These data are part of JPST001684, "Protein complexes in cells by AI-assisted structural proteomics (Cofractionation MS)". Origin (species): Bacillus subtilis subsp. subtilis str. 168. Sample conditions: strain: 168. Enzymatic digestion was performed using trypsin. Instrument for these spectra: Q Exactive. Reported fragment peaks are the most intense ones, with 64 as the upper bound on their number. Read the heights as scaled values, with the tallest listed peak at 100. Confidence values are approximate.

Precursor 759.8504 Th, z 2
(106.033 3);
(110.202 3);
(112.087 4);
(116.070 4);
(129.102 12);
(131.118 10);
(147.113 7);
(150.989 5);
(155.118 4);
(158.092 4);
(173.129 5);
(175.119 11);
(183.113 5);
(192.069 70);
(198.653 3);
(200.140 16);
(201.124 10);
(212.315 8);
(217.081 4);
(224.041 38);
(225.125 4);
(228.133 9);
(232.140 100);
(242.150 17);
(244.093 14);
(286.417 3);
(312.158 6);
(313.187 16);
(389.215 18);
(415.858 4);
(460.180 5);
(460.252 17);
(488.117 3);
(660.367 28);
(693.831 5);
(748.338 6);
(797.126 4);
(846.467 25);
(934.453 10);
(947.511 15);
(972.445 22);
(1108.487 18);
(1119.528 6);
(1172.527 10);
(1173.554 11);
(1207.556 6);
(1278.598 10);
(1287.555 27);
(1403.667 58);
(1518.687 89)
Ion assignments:
- imm R-NH3, 112.087
- y1-NH3, 158.092
- y1, 175.119
- y2, 232.140
- b2, 244.093
- y10, 972.445
- b12, 1287.555
- y13, 1403.667
- precursor, 1518.687
Interpretation: DQRFPDAEDGGVGR
Reliability: probable
Could also be: none in contention
Mods: none | Monoisotopic mass: 1517.6859 Da | Intensity explained: 42% | Protein: Alpha,alpha-phosphotrehalase (treC, A0AC62A286) | Protein's organism: Bacillus subtilis | Residues the ladder does not order: R3-F4, P5-V12